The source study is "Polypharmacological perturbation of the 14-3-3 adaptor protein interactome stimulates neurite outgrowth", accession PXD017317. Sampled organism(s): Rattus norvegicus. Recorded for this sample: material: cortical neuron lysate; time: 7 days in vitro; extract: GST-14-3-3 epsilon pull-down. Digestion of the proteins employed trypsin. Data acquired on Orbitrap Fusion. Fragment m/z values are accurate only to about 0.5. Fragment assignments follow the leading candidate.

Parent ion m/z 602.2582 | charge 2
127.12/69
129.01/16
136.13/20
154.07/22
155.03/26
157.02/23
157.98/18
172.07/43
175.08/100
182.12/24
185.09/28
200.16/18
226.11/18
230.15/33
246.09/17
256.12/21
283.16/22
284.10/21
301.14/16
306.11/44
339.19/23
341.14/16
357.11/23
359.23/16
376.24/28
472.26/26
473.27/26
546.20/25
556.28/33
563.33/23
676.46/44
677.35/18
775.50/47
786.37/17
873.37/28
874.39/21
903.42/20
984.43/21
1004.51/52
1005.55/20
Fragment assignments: {"136.13": "Y immonium", "157.02": "y1-H2O+", "175.08": "y1+ or a2+", "185.09": "b2-H2O+", "246.09": "y2+", "376.24": "y3-NH3+", "556.28": "y4+", "786.37": "y6+", "873.37": "y7+", "984.43": "y8-NH3+"}
Proposed peptide: AMQSDDYFAR (high)
Explained intensity: 28%; Bond coverage: 4 of 9; Order taken from the database: A1-Q3, Y7-F8, A9-R10